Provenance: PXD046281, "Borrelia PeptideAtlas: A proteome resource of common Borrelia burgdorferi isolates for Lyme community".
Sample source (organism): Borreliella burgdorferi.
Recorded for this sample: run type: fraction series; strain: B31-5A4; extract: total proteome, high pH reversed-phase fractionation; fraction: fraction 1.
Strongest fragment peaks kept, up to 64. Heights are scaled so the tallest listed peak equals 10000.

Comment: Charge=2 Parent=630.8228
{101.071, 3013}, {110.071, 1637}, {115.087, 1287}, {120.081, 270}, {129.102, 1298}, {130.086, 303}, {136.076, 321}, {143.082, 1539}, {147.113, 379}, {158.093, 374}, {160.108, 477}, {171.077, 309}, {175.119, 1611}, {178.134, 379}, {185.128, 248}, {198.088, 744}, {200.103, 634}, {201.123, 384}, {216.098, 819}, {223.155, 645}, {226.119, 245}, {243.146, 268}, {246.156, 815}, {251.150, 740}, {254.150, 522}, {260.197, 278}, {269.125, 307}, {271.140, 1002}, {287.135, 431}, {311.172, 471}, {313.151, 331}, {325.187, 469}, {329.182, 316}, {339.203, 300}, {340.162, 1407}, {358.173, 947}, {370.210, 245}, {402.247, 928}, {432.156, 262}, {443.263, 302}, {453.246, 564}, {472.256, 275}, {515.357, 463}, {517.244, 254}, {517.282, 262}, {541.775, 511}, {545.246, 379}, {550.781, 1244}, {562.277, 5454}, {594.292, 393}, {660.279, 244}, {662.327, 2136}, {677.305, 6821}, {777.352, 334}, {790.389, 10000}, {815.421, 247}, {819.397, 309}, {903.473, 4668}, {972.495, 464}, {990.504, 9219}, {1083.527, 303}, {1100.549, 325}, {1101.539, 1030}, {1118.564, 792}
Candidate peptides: no confident match
Observed mass: 1259.631 Da